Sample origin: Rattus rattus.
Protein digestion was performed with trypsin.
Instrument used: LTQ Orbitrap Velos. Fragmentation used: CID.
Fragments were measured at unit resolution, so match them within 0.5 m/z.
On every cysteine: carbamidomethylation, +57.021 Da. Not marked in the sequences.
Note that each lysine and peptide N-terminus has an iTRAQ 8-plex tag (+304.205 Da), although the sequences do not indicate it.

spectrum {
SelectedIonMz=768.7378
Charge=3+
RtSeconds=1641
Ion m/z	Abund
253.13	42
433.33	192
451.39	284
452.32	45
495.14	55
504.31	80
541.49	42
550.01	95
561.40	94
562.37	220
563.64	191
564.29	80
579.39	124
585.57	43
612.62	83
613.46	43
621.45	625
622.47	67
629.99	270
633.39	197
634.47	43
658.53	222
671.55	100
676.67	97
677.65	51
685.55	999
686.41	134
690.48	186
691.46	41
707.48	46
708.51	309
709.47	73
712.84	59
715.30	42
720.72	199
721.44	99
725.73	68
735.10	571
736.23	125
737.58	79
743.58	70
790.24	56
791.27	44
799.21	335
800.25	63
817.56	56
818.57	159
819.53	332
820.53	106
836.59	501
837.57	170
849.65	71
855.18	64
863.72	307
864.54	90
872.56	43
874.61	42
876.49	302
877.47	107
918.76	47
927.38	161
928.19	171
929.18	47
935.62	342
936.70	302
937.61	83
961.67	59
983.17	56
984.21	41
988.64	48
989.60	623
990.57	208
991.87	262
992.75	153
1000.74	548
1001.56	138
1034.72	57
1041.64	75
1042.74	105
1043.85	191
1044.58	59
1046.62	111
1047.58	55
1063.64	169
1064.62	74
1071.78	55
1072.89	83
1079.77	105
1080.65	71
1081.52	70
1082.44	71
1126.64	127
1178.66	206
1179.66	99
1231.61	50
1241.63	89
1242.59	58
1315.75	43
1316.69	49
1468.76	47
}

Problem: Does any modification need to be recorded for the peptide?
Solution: No, nothing to report.

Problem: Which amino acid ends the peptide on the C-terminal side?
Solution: K (lysine).

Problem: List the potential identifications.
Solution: QAEENLHDQVQEQK
Confidence in the match: confident
Next best: none

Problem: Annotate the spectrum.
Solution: 433.33 -> b1, 451.39 -> y1, 452.32 -> y1 iso1, 504.31 -> b2, 561.40 -> y2-H2O, 562.37 -> y2-NH3, 564.29 -> b7++, 579.39 -> y2, 621.45 -> b8++, 633.39 -> b3, 634.47 -> b3 iso1, 658.53 -> y8++, 685.55 -> b9++, 690.48 -> y3-H2O, 708.51 -> y3, 709.47 -> y3 iso1, 735.10 -> b10++, 799.21 -> b11++, 818.57 -> y4-H2O, 819.53 -> y4-NH3, 820.53 -> y4-NH3 iso1, 836.59 -> y4 or y11++, 863.72 -> b12++, 876.49 -> b5, 877.47 -> b5 iso1, 935.62 -> y5, 989.60 -> b6, 990.57 -> b6 iso1, 1046.62 -> y6-NH3, 1047.58 -> y6-NH3 iso1, 1063.64 -> y6, 1064.62 -> y6 iso1, 1126.64 -> b7, 1178.66 -> y7, 1179.66 -> y7 iso1, 1241.63 -> b8, 1242.59 -> b8 iso1, 1315.75 -> y8, 1468.76 -> b10

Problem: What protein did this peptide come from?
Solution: Early endosome antigen 1 (Eea1, A0A8I6AIN6, Rattus norvegicus), residues 740 to 753.

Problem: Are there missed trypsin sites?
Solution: None were missed.